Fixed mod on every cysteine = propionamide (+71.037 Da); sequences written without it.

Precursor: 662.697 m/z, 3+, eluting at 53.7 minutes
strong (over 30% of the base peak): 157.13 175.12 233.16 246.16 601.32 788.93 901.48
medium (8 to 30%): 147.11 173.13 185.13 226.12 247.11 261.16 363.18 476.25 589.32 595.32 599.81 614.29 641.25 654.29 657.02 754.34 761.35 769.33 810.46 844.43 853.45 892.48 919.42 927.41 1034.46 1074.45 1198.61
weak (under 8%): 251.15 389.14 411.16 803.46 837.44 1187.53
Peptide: ALPQHLKPFETLLSQNK plus a sodium ion in place of a proton (+21.982 Da), site not determined (confidence 0.90)
Explained peaks: 147.11 y1, 157.13 a2, 185.13 b2, 261.16 y2, 363.18 internal PQH, 476.25 y4, 589.32 y5, 599.81 y10 2+, 601.32 y15 3+, 657.02 precursor-NH3 3+, 788.93 y13 2+, 803.46 y7, 892.48 y15-H2O 2+, 901.48 y15 2+, 1198.61 y10

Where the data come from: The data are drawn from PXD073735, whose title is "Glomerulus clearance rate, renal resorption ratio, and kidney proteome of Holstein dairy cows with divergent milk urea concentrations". Species: Bos taurus. Recorded for this sample: strain: German Holstein; material: kidney cortex and medulla; medium: total mixed ration, 15% crude protein. The proteins were cleaved with trypsin. Spectra from Q Exactive HF.